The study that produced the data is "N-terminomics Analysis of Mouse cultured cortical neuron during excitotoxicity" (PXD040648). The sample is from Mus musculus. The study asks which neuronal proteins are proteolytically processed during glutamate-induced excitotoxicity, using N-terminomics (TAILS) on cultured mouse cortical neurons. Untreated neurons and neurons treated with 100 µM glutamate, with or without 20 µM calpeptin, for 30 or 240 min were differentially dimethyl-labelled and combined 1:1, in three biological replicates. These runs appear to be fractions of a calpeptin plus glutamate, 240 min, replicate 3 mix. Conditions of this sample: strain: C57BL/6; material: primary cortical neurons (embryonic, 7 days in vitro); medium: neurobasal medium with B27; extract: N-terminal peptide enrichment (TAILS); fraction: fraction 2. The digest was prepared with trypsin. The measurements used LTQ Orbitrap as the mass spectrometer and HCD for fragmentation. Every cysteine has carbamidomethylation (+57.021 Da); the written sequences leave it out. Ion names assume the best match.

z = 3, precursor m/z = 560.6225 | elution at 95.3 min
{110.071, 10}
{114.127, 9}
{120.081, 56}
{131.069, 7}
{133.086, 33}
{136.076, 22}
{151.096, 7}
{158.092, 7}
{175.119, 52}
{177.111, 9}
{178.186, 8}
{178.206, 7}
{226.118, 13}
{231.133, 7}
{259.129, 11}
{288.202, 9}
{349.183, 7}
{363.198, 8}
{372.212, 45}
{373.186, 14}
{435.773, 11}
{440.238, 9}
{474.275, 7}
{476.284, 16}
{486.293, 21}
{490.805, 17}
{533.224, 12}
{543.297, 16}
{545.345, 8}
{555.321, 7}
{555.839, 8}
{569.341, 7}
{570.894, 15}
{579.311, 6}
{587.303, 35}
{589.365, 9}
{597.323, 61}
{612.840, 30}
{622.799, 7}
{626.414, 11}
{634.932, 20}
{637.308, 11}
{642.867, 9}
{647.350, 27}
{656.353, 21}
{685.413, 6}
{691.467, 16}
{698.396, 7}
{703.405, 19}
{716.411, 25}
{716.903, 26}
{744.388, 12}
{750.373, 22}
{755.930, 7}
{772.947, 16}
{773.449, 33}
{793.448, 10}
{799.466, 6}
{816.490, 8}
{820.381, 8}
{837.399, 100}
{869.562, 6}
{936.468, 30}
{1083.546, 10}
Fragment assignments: y(1) 175.119, y(3) 440.238, y(4) 587.303, y(5) 750.373, y(6) 837.399, y(7) 936.468, y(8) 1083.546, b(2) 259.129, b(3) 372.212, b(5) 597.323, b(6) 744.388, y(1)-NH3 158.092, y(6)-NH3 820.381, b(5)-H2O 579.311, a(2) 231.133, internal-PQ 226.118, internal-PQF 373.186, imm(H) 110.071, imm(F) 120.081, imm(Y) 136.076
Call: (me2)-TELPQFVSYFQHR
Assignment confidence: 90%
PTMs: dimethylation on the N-terminus | Mass error: -0.6 ppm | Intensity explained: 48% | Bond coverage: 9 of 12 | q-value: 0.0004 | Source protein: Tubulin--tyrosine ligase-like protein 12 (Ttll12, Q3UDE2) | Protein positions: 390-402 | Protein's organism: Mus musculus | Observed mass: 1678.846 Da